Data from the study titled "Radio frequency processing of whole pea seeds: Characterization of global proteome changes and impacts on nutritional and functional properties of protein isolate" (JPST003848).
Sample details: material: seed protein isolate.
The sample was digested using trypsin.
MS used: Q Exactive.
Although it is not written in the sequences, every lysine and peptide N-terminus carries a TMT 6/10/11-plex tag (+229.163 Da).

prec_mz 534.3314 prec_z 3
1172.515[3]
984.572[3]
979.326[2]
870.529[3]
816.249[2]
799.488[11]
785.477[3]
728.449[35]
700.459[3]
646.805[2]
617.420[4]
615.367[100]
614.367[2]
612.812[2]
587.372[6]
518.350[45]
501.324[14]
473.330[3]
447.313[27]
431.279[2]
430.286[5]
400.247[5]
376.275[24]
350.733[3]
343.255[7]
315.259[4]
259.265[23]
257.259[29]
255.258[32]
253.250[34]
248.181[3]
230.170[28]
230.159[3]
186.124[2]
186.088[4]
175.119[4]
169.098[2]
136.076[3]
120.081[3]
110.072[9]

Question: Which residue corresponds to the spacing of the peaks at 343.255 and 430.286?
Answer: Taking the difference yields 87.031, in agreement with serine (S), residue mass 87.032.

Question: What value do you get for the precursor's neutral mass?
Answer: Neutral mass = 3 × (m/z − 1.00728) = 1599.972 Da.

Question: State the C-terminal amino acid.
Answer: Residue: lysine (K).

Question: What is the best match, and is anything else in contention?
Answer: ISANIAANVAAK
Estimated confidence: 99%

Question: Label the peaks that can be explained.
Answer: internal-AN (186.09), tag ion (230.17), a(1) (315.26), b(1) (343.26), y(1) (376.28), b(2) (430.29), y(2) (447.31), a(3) (473.33), b(3) (501.32), y(3) (518.35), a(4) (587.37), b(4) (615.37), y(4) (617.42), a(5) (700.46), b(5) (728.45), y(6)-NH3 (785.48), b(6) (799.49), b(7) (870.53), b(8) (984.57)

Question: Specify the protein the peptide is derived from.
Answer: Malic enzyme (KIW84_070459, A0A9D4ZTM9, Pisum sativum), residues 575 to 586.

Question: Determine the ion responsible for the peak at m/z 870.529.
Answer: m/z 870.529 = b(7); the first 7 residues (ISANIAA), charge 1+.